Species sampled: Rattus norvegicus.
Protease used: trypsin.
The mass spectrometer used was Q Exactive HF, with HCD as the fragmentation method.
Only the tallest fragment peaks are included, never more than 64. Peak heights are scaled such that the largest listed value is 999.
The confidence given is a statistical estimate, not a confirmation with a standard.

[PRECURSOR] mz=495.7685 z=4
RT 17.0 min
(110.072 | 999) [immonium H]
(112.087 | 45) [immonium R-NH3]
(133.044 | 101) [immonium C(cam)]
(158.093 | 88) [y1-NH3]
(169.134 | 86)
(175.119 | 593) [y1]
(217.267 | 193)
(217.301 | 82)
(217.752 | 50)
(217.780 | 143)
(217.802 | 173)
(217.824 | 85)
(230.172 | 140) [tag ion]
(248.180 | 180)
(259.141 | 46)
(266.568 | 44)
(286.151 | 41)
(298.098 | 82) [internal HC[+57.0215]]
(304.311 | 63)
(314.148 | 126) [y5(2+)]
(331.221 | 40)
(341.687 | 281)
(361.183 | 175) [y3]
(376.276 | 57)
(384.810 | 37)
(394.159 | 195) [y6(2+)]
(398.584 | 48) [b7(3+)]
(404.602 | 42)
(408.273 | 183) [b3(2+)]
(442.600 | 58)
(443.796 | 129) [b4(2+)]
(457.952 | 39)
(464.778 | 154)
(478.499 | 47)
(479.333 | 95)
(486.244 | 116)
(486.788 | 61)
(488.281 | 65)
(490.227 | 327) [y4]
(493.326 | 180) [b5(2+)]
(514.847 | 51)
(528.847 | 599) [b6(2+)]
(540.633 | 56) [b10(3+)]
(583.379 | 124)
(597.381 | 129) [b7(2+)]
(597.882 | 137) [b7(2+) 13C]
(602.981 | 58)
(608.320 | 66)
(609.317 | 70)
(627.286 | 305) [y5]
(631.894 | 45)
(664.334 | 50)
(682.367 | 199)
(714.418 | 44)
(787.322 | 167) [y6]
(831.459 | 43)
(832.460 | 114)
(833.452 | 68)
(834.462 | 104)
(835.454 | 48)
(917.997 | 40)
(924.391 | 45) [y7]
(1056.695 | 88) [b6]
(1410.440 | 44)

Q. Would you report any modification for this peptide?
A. Yes, this peptide carries a TMT 6/10/11-plex tag on the N-terminus, a TMT 6/10/11-plex tag on K2 and carbamidomethylation on C8.

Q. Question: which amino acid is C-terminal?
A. Residue: arginine (R).

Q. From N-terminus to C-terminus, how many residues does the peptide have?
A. 13 residues in total.

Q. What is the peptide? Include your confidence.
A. [+229.1629]-LK[+229.1629]DAVAHC[+57.0215]HEADR
Certainty: 99%